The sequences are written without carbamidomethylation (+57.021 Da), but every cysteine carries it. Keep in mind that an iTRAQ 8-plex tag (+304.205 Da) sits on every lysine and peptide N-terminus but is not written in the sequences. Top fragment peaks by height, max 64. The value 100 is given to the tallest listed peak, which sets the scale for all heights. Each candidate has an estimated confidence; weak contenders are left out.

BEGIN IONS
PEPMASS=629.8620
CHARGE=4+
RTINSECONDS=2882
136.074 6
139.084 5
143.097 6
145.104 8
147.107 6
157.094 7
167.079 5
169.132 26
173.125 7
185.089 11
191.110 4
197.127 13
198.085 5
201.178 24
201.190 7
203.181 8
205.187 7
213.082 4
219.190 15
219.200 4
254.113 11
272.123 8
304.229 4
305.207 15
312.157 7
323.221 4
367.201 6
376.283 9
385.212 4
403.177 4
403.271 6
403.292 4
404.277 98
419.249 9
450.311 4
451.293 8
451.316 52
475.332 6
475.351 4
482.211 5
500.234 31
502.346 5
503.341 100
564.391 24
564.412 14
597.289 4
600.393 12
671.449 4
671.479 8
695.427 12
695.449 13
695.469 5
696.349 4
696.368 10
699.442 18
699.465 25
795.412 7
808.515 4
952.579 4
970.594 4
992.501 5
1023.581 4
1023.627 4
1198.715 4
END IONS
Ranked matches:
#1 VVPVPSSIDPVVGASIMLK - near certain, 99%
Monoisotopic mass: 2515.4909 Da; Explained intensity: 65%; Bond coverage: 11 of 18; Precursor neutral mass: 2515.419 Da
Peaks accounted for:
  157.09 int(VG)
  167.08 int(PS-H2O)
  169.13 int(VP-CO)
  185.09 int(PS)
  197.13 int(VP)
  213.08 int(DP)
  254.11 int(PSS-H2O)
  272.12 int(PSS)
  305.21 tag ion
  312.16 int(DPV)
  376.28 a_1
  385.21 int(PSSI)
  403.18 int(SSID)
  404.28 b_1
  451.32 y_1
  475.35 a_2
  500.23 int(PSSID)
  503.34 b_2
  564.41 y_2
  597.29 int(PSSIDP)
  600.39 b_3
  671.48 a_4
  695.45 y_3
  699.47 b_4
  808.52 y_4
  952.58 b_7-H2O
  970.59 b_7
  1023.63 y_7
  1198.72 b_9

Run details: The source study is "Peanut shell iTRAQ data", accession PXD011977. The sample was taken from Arachis hypogaea. Recorded for this sample: run type: fraction series; material: shell; extract: high-pH reversed-phase peptide fraction; itraq channels: mixed treatment conditions. Protein digestion was performed with trypsin. The peptides were measured on TripleTOF 5600.